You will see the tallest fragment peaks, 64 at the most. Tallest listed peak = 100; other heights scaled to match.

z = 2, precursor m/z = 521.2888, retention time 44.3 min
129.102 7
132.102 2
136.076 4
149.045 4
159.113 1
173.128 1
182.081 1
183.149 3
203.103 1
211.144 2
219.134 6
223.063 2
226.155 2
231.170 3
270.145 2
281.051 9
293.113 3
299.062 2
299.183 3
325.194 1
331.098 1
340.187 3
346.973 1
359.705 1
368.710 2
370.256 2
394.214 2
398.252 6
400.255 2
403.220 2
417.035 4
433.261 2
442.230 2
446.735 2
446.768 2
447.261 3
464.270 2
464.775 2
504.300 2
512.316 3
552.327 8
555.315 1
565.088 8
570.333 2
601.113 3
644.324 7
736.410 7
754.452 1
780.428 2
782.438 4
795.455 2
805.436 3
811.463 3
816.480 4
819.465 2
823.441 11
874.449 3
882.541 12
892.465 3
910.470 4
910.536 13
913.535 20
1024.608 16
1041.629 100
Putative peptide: AARVPGPSSSL [99%]
Modifications: none | Chemical formula: C44H76N14O15 | Calculated mass: 1040.5615 Da | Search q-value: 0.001 | Organism: Homo sapiens
Fragment annotation:
b9 823.441
b6 552.327
b8 736.410
y7 644.324
b4 398.252
y2 219.134
b10 910.470
b3 299.183
b10-H2O 892.465
b9-H2O 805.436
y1 132.102
b9-H2O 2+ 403.220
a4 370.256
b10-H2O 2+ 446.735
b8 2+ 368.710
b7 2+ 325.194
b8-H2O 2+ 359.705

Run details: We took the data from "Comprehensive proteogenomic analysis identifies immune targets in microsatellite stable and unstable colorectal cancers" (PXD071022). This one is from Homo sapiens. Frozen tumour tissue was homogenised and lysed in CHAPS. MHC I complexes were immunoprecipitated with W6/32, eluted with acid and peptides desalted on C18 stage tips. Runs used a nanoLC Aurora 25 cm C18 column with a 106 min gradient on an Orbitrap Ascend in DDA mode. Protease: none. What were the spectra measured on? Orbitrap Ascend.